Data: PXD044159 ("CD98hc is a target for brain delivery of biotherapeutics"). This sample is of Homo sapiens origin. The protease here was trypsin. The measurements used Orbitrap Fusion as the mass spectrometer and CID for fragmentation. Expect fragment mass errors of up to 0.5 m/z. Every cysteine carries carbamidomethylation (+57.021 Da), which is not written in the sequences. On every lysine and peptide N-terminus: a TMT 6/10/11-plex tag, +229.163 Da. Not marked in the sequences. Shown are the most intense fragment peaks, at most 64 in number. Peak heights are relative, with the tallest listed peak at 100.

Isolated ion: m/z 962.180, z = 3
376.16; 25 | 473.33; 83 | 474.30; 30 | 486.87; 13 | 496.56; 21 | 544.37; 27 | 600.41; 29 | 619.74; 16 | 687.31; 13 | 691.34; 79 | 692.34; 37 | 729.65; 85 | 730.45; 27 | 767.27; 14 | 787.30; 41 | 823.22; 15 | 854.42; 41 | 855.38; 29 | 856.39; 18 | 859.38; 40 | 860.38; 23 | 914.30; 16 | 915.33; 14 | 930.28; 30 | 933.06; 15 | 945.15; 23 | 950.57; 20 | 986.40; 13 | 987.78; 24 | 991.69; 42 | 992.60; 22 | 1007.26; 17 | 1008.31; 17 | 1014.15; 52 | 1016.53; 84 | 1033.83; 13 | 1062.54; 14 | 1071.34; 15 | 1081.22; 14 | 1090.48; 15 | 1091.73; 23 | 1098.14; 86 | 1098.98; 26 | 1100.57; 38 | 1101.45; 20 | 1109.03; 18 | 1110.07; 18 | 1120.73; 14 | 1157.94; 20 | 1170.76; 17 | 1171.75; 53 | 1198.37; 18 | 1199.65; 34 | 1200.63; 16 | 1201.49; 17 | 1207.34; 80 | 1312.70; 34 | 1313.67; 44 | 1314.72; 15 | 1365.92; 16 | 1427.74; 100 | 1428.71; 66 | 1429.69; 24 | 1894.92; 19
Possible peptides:
  EQSIGDIQVLN[Deamidated]GYFVHYFAPK (confidence 90%)
Modifications: deamidation on N11
Chemical formula: C130[13C]8H204N28[15N]2O37
Bond coverage: 13 of 20
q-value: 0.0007
Species: Homo sapiens
Residues the ladder does not order: E1-I4, I7-Q8, G12-V15
Peak identities:
1427.74 b11
729.65 y10^2+
473.33 y2
691.34 y4
1428.71 b11 isotope
991.69 y6
854.42 y5
787.30 y11^2+
859.38 b6
1100.57 b8
692.34 y4 isotope
1199.65 b9 or y19^2+
1312.70 b10
474.30 y2 isotope
600.41 b9^2+
855.38 y5 isotope
544.37 y3
376.16 y1
860.38 b6 isotope
992.60 y6 isotope
496.56 y6^2+
1101.45 b8 isotope
1071.34 y16^2+
1090.48 y7 or y17-18^2+
1062.54 y16-17^2+ or y16-18^2+
486.87 y10^3+ or b7^2+
687.31 b4